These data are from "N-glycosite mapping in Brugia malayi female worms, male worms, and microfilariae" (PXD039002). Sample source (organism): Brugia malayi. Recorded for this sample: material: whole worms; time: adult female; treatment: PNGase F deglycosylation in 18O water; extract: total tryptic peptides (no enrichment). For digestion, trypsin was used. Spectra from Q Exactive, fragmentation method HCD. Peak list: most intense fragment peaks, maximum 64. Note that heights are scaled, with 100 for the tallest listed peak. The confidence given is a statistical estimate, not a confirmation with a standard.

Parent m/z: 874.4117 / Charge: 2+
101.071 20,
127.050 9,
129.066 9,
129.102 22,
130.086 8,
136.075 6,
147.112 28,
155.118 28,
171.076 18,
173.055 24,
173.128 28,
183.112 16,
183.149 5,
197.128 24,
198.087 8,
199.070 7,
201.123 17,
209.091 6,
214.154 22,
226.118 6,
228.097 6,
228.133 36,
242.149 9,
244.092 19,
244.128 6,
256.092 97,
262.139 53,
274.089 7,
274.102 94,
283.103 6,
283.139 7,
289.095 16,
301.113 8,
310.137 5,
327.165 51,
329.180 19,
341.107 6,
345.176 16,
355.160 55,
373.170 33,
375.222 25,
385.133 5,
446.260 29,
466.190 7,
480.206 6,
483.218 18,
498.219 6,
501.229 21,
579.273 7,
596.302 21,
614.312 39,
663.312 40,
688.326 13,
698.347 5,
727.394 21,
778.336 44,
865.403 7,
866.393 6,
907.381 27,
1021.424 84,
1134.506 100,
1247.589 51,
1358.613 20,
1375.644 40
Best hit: GDTVQILNEDGC(+57.02)ALDK
Confidence in the match: 0.99
PTMs: carbamidomethylation on C12
Mass error: -0.3 ppm
Share of listed intensity explained: 82%
Cleavages seen: 13 of 15
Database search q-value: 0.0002
From protein: Bm5274 (Bm5274, A0A0H5S905)
Protein positions: 208-223
Taxon: Brugia malayi
Residues the ladder does not order: G1-D2, G11-C12
Ion assignments: immonium Q 101.071 | y1-H2O 129.102 | y1-NH3 130.086 | y1 147.112 | b2 173.055 | int TV-CO 173.128 | int TV-H2O 183.112 | int TV 201.123 | int QI-CO 214.154 | int VQ 228.133 | int QI 242.149 | int NE 244.092 | y2-H2O 244.128 | b3-H2O 256.092 | y2 262.139 | b3 274.102 | int GC(+57.02)A 289.095 | int TVQ 329.180 | a4 345.176 | b4-H2O 355.160 | b4 373.170 | y3 375.222 | y4 446.260 | b5-H2O 483.218 | b5 501.229 | b6-H2O 596.302 | b6 614.312 | y6 663.312 | y12 2+ 688.326 | b7 727.394 | y7 778.336 | p-H2O 2+ 865.403 | y8 907.381 | y9 1021.424 | y10 1134.506 | y11 1247.589 | y12-NH3 1358.613 | y12 1375.644